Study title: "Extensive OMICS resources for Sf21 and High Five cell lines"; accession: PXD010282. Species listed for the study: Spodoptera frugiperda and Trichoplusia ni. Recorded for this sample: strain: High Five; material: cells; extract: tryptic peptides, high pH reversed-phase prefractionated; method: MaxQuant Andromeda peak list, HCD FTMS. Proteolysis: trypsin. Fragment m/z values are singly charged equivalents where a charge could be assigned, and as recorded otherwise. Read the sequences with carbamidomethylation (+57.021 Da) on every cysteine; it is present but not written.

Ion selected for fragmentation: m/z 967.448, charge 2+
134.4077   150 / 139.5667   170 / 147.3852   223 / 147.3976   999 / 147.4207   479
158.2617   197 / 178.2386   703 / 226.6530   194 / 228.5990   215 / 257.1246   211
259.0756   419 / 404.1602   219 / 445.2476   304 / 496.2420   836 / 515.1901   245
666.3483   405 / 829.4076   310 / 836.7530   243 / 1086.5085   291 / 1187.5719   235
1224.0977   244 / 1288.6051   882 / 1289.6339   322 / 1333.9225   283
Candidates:
1. EM[+15.9949]QQLTTEQYGIN[+0.9840]SFK 0.80
Fragment annotation: [(257.1246, "int QQ"), (259.0756, "b2-18"), (404.1602, "int M[+15.9949]QQ"), (496.2420, "y4"), (515.1901, "b4-18"), (666.3483, "y6"), (829.4076, "y7"), (1086.5085, "y9"), (1187.5719, "y10"), (1288.6051, "y11")]